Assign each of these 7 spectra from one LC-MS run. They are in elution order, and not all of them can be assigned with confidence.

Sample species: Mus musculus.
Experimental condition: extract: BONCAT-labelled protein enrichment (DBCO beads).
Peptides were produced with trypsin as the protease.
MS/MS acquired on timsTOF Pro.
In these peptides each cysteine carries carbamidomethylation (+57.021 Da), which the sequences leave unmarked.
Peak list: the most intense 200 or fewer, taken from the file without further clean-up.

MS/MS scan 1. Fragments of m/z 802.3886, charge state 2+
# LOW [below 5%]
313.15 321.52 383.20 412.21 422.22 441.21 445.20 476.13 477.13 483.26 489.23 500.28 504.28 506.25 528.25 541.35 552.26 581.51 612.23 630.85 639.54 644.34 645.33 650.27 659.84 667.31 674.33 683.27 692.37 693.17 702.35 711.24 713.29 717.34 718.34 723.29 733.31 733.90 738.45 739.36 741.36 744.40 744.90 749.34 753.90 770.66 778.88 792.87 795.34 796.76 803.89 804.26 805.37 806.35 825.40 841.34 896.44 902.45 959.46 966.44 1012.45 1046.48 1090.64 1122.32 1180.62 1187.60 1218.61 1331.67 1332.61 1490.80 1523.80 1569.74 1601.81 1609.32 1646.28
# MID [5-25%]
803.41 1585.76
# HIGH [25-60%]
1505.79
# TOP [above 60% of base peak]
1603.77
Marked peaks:
| m/z | ion |
|---|---|
| 1603.77 | precursor |
| 541.35 | y4 |
| 717.34 | y14++ |
| 1332.61 | y13 |
| 483.26 | b6-H2O |
| 552.26 | y10++ |
| 412.21 | b5-H2O |
| 959.46 | y8 |
| 702.35 | b9 |
| 902.45 | y7 |
| 645.33 | b8 |
| 1331.67 | b15-H3PO4 |
Candidate peptides:
* VATSAASGGHGS[Phospho]PLRR (low, 40%)
* VATSAAS[Phospho]GGHGSPLRR (very low, 10%)
* VATS[Phospho]AASGGHGSPLRR (very low, 5%)

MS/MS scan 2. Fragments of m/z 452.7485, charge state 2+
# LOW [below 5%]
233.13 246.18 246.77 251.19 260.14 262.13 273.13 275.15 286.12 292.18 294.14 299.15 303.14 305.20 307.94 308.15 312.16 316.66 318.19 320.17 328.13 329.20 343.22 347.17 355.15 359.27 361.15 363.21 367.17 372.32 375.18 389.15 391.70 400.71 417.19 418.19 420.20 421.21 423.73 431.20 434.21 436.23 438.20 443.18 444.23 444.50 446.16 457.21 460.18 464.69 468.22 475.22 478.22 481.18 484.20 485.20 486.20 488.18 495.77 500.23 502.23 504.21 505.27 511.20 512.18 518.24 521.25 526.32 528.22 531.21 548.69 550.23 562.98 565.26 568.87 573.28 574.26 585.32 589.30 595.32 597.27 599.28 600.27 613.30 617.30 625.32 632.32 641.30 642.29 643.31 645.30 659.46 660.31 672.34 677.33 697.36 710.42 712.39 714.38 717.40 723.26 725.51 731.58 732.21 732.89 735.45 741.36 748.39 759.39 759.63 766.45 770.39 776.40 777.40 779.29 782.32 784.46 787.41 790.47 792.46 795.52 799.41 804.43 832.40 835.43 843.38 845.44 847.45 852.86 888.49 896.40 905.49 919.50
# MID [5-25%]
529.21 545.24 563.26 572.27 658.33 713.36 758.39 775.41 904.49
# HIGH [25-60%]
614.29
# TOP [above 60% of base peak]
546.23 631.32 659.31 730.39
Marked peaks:
| m/z | ion |
|---|---|
| 631.32 | a5 |
| 546.23 | b4 |
| 659.31 | b5 |
| 730.39 | a6 |
| 758.39 | b6 |
| 904.49 | precursor |
| 529.21 | b4-NH3 |
| 642.29 | b5-NH3 |
| 660.31 | b5 iso1 |
| 759.39 | b6 iso1 |
| 632.32 | a5 iso1 |
| 641.30 | b5-H2O |
| 741.36 | b6-NH3 |
| 320.17 | b2 |
| 905.49 | precursor iso1 |
| 246.18 | y2 |
| 528.22 | b4-H2O |
| 417.19 | b3 |
| 748.39 | y6 |
| 585.32 | y5 |
| 359.27 | y3 |
| 444.23 | precursor-NH3++ |
| 292.18 | a2 |
| 418.19 | b3 iso1 |
Candidate peptides:
* RYD[Dehydrated]EIVK (medium, 65%)
* RYDE[Dehydrated]IVK (very low, 25%)

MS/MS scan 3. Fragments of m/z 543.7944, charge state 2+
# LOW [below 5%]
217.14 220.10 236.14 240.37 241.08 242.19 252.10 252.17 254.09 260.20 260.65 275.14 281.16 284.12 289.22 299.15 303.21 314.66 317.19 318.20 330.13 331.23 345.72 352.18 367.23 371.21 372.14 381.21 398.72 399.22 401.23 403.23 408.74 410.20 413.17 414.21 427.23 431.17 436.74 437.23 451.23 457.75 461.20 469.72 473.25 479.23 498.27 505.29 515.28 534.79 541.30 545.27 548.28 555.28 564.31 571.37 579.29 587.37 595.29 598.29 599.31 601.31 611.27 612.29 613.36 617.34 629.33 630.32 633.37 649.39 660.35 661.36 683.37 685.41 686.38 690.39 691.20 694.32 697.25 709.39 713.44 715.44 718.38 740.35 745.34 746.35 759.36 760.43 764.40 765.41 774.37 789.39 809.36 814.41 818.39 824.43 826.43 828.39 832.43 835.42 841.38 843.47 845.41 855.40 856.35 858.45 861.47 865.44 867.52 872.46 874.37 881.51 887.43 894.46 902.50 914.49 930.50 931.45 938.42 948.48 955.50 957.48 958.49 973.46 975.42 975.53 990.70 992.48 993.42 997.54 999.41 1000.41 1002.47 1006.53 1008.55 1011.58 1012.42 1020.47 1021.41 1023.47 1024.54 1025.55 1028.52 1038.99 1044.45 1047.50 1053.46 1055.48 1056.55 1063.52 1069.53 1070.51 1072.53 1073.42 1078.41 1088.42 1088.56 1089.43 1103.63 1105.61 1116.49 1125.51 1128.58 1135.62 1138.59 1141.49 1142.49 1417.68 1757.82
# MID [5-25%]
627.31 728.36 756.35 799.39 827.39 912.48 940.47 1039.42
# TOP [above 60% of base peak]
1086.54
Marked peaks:
| m/z | ion |
|---|---|
| 827.39 | b7 |
| 756.35 | b6 |
| 940.47 | b8 |
| 799.39 | a7 |
| 627.31 | b5 |
| 912.48 | a8 |
| 728.36 | a6 |
| 599.31 | a5 |
| 427.23 | b3 |
| 660.35 | y6 |
| 498.27 | b4 |
| 331.23 | y3 |
| 789.39 | y7 |
| 330.13 | int. EAE |
| 534.79 | precursor-H2O++ |
| 410.20 | b3-NH3 |
| 828.39 | b7 iso1 |
| 260.20 | y2 |
| 902.50 | y8 |
| 281.16 | b2-NH3 |
| 242.19 | y2-H2O |
Candidate peptides:
* [Formyl]-RIEAEEAIK (low, 55%)

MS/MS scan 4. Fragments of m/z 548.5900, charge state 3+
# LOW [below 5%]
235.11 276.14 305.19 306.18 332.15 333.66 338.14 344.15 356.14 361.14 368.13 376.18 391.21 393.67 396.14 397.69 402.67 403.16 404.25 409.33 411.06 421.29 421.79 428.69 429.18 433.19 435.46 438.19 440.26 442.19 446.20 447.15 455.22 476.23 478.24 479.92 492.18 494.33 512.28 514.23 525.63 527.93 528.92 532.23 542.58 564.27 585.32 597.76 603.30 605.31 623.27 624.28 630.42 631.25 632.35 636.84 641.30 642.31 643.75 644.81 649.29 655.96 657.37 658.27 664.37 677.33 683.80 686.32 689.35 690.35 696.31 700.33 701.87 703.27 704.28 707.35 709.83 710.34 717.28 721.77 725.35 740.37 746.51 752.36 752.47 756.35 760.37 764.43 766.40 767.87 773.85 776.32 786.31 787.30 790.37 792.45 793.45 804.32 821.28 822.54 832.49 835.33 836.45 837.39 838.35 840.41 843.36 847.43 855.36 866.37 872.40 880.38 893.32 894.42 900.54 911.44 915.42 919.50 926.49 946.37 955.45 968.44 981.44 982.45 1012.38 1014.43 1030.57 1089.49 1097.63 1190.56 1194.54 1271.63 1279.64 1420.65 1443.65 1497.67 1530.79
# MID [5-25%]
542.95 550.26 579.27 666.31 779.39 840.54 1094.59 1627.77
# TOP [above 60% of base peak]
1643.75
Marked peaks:
| m/z | ion |
|---|---|
| 1643.75 | precursor |
| 666.31 | y6 |
| 579.27 | y5 |
| 779.39 | y7 |
| 981.44 | y9 |
| 597.76 | b11++ |
| 894.42 | y8 |
| 542.58 | precursor-H2O+++ |
| 773.85 | y14++ |
| 333.66 | y6++ |
| 433.19 | b8++ |
| 700.33 | y13-H2O++ |
| 455.22 | b4 |
| 332.15 | b6++ |
| 1194.54 | b11 |
| 644.81 | y12++ |
| 356.14 | b3 |
| 982.45 | y9 iso1 |
Candidate peptides:
* PEEVAHSDISETSSR (fairly high, 90%)

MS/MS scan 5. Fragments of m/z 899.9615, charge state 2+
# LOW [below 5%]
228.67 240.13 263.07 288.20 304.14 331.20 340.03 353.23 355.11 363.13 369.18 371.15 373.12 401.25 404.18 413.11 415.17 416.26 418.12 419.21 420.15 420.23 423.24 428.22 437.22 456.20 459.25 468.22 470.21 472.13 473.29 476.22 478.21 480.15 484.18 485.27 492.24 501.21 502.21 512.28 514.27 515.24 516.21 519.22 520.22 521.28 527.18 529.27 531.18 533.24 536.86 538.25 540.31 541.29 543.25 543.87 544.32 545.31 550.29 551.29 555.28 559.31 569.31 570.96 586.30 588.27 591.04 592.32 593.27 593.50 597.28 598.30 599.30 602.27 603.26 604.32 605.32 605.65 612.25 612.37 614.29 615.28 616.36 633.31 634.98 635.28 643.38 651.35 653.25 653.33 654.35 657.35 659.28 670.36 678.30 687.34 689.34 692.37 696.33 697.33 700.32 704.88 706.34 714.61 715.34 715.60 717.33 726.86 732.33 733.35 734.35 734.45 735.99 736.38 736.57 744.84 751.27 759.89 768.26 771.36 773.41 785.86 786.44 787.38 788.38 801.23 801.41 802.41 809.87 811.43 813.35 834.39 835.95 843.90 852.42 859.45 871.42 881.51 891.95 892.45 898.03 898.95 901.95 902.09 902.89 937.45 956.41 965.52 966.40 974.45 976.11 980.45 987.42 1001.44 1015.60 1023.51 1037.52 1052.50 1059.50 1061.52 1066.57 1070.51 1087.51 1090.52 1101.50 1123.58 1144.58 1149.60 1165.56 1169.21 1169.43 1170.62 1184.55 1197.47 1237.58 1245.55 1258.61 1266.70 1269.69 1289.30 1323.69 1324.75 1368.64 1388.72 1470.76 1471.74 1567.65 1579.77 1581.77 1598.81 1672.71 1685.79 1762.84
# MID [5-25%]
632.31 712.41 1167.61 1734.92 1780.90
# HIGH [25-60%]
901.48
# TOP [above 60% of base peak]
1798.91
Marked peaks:
| m/z | ion |
|---|---|
| 1798.91 | precursor |
| 712.41 | y6 |
| 632.31 | b6 |
| 1167.61 | y11 |
| 1066.57 | y10 |
| 1598.81 | y15 |
| 614.29 | b6-H2O |
| 1087.51 | b11 |
| 965.52 | y9 |
| 533.24 | b5 |
| 733.35 | b7 |
| 1581.77 | y15-NH3 |
| 476.22 | b4 |
| 604.32 | a6 |
| 416.26 | y3 |
| 715.34 | b7-H2O |
| 544.32 | y4 |
| 633.31 | b6 iso1 |
| 605.32 | a6 iso1 |
| 1023.51 | b11-CH4SO |
| 1149.60 | y11-H2O |
| 726.86 | y14-H2O++ |
| 1323.69 | y13 |
| 288.20 | y2 |
| 420.15 | int. SQM[Oxidation]G |
| 615.28 | b6-NH3 |
| 516.21 | b5-NH3 |
| 304.14 | int. M[Oxidation]GV |
| 363.13 | int. SQM[Oxidation] |
Candidate peptides:
* LSQM[Oxidation]GVTTD[Dehydrated]GVPAQQLR (medium, 80%)

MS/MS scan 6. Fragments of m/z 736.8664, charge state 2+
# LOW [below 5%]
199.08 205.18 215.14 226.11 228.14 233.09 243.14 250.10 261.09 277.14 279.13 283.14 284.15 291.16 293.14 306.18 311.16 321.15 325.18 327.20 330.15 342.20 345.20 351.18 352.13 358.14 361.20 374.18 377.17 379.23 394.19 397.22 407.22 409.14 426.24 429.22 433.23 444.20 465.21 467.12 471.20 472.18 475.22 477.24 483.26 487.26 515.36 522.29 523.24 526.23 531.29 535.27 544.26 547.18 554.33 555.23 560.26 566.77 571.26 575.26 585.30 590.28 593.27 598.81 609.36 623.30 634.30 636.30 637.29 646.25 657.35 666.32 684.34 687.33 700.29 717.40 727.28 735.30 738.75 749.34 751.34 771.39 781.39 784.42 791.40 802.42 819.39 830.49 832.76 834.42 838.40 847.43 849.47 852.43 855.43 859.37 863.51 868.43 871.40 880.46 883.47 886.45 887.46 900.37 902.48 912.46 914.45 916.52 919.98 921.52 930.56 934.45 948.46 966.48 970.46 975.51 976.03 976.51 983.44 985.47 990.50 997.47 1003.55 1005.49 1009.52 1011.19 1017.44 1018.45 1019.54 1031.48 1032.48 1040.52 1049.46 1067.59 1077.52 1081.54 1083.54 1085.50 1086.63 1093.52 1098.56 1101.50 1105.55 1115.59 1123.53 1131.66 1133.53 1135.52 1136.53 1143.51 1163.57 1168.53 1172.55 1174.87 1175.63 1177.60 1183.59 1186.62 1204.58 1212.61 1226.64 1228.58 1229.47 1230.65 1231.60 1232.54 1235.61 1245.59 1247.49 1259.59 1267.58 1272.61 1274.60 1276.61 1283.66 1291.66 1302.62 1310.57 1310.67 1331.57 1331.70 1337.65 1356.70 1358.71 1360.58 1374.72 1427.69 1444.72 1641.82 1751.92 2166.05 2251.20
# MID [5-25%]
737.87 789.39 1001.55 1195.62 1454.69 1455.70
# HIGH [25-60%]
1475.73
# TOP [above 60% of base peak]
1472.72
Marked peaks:
| m/z | ion |
|---|---|
| 1472.72 | precursor |
| 789.39 | y7 |
| 1195.62 | y11 |
| 1001.55 | y9 |
| 684.34 | b6 |
| 472.18 | b4 |
| 902.48 | y8 |
| 571.26 | b5 |
| 358.14 | b3-NH3 |
| 465.21 | y4 |
| 593.27 | y5 |
| 880.46 | b8 |
| 1081.54 | y10-NH3 |
| 1177.60 | y11-H2O |
| 771.39 | y7-H2O |
| 781.39 | b7 |
| 575.26 | y5-H2O |
| 1098.56 | y10 |
| 990.50 | b9-H2O |
| 1291.66 | y12-H2O |
Candidate peptides:
* YNPN[Ammonia-loss]VLPVQCTGK (low, 45%)
* YN[Ammonia-loss]PNVLPVQCTGK (very low, 15%)

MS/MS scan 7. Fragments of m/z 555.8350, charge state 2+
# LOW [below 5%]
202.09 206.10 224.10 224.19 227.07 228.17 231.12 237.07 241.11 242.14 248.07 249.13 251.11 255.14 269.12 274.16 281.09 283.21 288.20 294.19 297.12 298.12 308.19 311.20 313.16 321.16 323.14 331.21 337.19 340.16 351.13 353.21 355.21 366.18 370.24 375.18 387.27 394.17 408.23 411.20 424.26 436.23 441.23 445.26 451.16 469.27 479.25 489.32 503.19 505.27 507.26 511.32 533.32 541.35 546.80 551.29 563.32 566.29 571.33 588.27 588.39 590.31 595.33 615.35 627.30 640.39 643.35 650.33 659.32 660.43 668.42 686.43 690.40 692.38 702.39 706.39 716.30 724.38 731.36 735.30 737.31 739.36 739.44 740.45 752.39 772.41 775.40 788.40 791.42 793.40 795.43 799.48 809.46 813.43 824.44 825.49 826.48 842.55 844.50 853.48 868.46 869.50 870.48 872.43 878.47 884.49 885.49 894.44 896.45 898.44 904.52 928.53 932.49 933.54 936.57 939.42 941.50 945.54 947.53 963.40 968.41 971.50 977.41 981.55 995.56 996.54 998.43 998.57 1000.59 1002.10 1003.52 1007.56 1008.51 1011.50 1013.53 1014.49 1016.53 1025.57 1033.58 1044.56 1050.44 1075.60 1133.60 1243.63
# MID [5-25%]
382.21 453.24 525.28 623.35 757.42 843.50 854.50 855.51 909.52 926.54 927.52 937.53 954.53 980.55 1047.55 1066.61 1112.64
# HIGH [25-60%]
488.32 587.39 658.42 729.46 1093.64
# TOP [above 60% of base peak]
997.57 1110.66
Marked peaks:
| m/z | ion |
|---|---|
| 1110.66 | precursor |
| 997.57 | y10 |
| 587.39 | y5 |
| 658.42 | y6 |
| 488.32 | y4 |
| 729.46 | y7 |
| 843.50 | y8 |
| 926.54 | y9 |
| 980.55 | y10-NH3 |
| 909.52 | y9-NH3 |
| 623.35 | b7 |
| 453.24 | b5 |
| 382.21 | b4 |
| 507.26 | b6-NH3 |
| 826.48 | y8-NH3 |
| 436.23 | b5-NH3 |
| 588.39 | y5 iso1 |
| 340.16 | int. AT[Dehydrated]NA |
| 489.32 | y4 iso1 |
| 981.55 | y10-NH3 iso1 |
| 998.57 | y10 iso1 |
| 387.27 | y3 |
| 288.20 | y2 |
| 706.39 | b8-H2O |
| 269.12 | int. AT[Dehydrated]N |
| 844.50 | y8 iso1 |
| 370.24 | y3-NH3 |
| 251.11 | int. AT[Dehydrated]N-H2O |
| 825.49 | y8-H2O |
Candidate peptides:
* LAT[Dehydrated]NAAVTVLR (fairly high, 90%)